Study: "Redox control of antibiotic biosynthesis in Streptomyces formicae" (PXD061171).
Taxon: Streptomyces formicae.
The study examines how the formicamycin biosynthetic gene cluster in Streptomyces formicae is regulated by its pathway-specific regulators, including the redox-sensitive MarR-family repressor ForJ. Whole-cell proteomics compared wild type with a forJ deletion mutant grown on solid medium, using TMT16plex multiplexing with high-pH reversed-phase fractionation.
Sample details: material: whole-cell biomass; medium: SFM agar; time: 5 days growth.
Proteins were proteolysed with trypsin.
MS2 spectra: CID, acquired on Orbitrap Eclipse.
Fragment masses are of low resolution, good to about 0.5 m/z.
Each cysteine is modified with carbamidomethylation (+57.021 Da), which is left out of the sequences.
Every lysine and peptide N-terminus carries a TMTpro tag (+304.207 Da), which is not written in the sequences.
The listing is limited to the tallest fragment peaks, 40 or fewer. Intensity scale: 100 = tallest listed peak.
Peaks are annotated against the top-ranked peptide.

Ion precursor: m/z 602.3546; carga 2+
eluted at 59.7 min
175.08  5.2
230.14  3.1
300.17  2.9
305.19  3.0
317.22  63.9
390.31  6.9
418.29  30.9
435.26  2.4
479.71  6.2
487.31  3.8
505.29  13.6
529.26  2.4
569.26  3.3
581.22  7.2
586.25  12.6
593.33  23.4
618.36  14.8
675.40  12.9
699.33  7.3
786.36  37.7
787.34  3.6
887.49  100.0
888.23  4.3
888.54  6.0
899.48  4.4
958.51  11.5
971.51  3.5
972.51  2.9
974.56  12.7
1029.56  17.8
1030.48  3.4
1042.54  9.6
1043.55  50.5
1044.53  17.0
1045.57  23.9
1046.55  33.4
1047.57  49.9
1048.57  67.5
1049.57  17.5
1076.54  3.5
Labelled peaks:
| m/z | ion |
|---|---|
| 175.08 | y1 |
| 317.22 | y3 |
| 529.26 | y5 |
| 586.25 | y6 |
| 699.33 | y7 |
| 786.36 | y8 |
| 418.29 | b1 |
| 505.29 | b2 |
| 618.36 | b3 |
| 675.40 | b4 |
| 887.49 | b6 |
| 958.51 | b7 |
| 1029.56 | b8 |
| 300.17 | y3-NH3 |
| 569.26 | y6-NH3 |
| 487.31 | b2-H2O |
| 390.31 | a1 |
| 593.33 | precursor-H2O^2 |
| 787.34 | y8 iso1 |
| 1030.48 | b8 iso1 |
Peptide: LSLGPDAAR
How sure: 99%
Modifications: only the fixed ones
Chemical formula: C46[13C]7H91N13[15N]2O16
Calculated mass: 1202.6944 Da
Bond coverage: 7 of 8
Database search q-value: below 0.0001
Source protein: cAMP-binding proteins-catabolite gene activator and regulatory subunit of cAMP-dependent protein kinase (KY5_2744, A0A291Q809)
Neutral mass: 1202.695 Da